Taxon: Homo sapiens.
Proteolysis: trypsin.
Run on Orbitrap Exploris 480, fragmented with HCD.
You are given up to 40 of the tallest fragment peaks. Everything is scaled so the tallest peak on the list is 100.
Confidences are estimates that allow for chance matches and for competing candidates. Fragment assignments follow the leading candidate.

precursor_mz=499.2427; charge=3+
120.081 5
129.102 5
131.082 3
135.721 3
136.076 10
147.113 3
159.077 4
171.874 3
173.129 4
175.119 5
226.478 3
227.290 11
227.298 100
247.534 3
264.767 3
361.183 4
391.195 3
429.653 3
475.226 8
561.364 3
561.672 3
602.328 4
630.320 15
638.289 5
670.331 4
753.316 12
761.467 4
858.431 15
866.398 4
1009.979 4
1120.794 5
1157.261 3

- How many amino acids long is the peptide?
  A total of 13 residues.

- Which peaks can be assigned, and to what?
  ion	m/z
y1 +R	175.119
y3 +GE	361.183
y4 +N	475.226
y5 +Y	638.289
y6 +D	753.316
y7 +I	866.398
b2 +SA	159.077
b6	630.320
b8 +ID	858.431
a2	131.082
a6	602.328
imm(Y)	136.076

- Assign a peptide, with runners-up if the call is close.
    SADRTVIDYNGER	99%

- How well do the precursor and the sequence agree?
  Since the calculated m/z is 499.2427, the error works out to 0.0 ppm.

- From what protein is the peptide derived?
  Protein disulfide-isomerase (P4HB, P07237), residues 449 to 461.

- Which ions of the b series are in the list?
  b2, b6 and b8.